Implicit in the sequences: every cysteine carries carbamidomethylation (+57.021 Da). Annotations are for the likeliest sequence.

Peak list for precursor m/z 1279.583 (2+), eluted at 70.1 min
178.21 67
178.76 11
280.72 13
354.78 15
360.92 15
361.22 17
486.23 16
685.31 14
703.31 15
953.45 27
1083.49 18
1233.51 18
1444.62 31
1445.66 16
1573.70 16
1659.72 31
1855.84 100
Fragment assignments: {"y3": 361.22, "b8-H2O": 685.31, "b8": 703.31, "y7": 953.45, "y12": 1444.62, "y14": 1659.72, "y16": 1855.84}
Candidate: SGIGSTAEPVSQSTTSDYQWDVSR
Est. probability: 0.60
Neutral mass: 2557.151 Da

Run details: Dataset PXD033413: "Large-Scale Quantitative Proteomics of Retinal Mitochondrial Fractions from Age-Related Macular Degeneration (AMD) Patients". Sample species: Homo sapiens. Sample conditions: material: retinal pigment epithelium, organelle-enriched fraction; clinical group: no AMD (Minnesota Grading System stage 1). Digested with trypsin. Spectra from Orbitrap Fusion Lumos.